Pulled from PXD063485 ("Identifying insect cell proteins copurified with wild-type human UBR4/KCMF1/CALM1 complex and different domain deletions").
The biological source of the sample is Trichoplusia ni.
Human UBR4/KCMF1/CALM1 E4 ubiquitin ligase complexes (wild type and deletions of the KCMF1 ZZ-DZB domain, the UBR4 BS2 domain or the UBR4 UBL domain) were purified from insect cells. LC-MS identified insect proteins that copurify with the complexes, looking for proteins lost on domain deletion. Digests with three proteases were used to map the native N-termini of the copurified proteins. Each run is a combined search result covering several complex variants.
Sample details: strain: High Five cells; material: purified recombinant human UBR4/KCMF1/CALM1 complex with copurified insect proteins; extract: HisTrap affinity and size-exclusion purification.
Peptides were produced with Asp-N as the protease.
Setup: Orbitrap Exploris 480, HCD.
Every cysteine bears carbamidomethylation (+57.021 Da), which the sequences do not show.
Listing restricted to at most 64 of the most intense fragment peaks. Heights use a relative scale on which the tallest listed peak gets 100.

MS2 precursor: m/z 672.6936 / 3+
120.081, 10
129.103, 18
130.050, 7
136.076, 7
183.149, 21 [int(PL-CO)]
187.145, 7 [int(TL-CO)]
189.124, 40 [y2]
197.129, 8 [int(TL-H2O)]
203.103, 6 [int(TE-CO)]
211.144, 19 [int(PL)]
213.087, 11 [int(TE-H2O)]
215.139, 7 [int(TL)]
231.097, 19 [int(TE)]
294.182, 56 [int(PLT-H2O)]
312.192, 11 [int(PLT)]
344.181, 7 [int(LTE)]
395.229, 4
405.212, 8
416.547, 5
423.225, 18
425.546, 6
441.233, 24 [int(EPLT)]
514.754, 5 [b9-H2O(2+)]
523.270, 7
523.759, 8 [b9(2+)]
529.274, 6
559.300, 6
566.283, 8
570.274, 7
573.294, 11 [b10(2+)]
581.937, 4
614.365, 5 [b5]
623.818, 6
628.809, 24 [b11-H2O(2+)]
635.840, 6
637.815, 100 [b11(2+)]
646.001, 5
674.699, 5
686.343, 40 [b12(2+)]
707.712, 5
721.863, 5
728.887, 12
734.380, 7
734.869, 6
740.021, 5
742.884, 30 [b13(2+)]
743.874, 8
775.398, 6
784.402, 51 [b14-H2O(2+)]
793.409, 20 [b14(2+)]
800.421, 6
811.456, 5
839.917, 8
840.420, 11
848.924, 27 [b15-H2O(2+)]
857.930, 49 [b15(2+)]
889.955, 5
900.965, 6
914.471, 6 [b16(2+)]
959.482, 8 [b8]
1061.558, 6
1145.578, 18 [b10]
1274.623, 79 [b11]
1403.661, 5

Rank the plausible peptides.
DRKTLSEESVEPLTEILG
Confidence: good, 90%

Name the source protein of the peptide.
Nucleolar protein 56 (LOC113494788, A0A7E5VL44), residues 221 to 238.